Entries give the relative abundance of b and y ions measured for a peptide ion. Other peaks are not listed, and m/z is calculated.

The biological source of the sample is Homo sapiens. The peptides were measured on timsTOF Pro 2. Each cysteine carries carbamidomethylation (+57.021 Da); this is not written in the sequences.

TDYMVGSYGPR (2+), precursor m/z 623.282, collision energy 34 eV
380.145 436 b3+
492.257 388 y4+
511.186 424 b4+
579.289 312 y5+
610.254 306 b5+
636.310 696 y6+
735.378 999 y7+
866.419 263 y8+
1029.482 297 y9+

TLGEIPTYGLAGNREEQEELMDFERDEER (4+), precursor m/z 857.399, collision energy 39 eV
272.160 458 b3+
304.162 946 y2+
401.203 999 b4+
417.191 819 y6++
433.204 722 y3+
514.287 537 b5+
734.822 823 y11++
863.373 528 y13++
980.443 572 y7+

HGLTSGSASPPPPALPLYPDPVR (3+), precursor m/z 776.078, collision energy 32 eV
308.172 366 b3+
371.240 503 y3+
399.691 771 b9++
448.217 657 b10++
478.764 606 y8++
486.267 433 y4+
535.306 979 y9++
545.270 102 b12++
583.320 409 y5+
593.796 366 b13++
619.351 523 y11++
629.315 393 b14++
640.305 496 b7+
667.877 830 y12++
685.857 747 b15++
711.342 519 b8+
716.403 559 y13++
734.383 523 b16++
746.383 456 y6+
764.930 900 y14++
798.374 633 b9+
808.446 594 y15++
895.427 999 b10+
956.520 610 y8+
992.480 370 b11+
1140.641 283 y10+
1237.694 236 y11+
1370.706 248 b15+

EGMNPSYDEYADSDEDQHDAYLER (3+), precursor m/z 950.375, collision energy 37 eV
432.155 801 b4+
529.208 789 b5+
616.240 438 b6+
766.373 500 y6+
796.827 647 y13++
832.345 530 y14++
894.330 789 b8+
913.877 801 y15++
978.398 728 y16++
1035.912 611 y17++
1117.443 808 y18++
1146.517 450 y9+
1209.486 820 y20++
1390.587 888 y11+
1477.619 999 y12+

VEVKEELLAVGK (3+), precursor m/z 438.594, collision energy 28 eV
204.134 660 y2+
303.203 999 y3+
328.187 215 b3+
374.240 591 y4+
429.750 151 y8++
487.324 619 y5+
493.798 623 y9++
585.324 394 b5+
600.408 632 y6+
607.853 825 y11++
714.367 555 b6+
729.451 848 y7+
827.451 165 b7+
858.493 619 y8+

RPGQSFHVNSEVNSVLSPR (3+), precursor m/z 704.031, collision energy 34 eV
337.174 353 b6++
359.204 233 y3+
405.704 270 b7++
439.241 324 b4+
455.238 567 b8++
472.288 376 y4+
512.260 491 b9++
526.273 999 b5+
555.776 393 b10++
571.356 336 y5+
620.297 457 b11++
658.388 295 y6+
669.831 336 b12++
673.342 712 b6+
719.376 351 y13++
726.853 402 b13++
770.369 422 b14++
772.431 275 y7+
810.401 302 b7+
819.903 361 b15++
836.426 464 y15++
871.500 177 y8+
909.469 150 b8+
919.961 272 b17++
1000.542 304 y9+
1023.512 206 b9+
1087.574 236 y10+
1201.617 400 y11+
1300.686 172 y12+
1338.655 177 b12+

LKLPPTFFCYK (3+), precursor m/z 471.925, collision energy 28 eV
310.176 792 y2+
355.270 471 b3+
470.207 735 y3+
549.376 554 b5+
617.275 859 y4+
650.424 518 b6+
764.344 999 y5+
797.492 559 b7+
865.391 725 y6+
962.444 316 y7+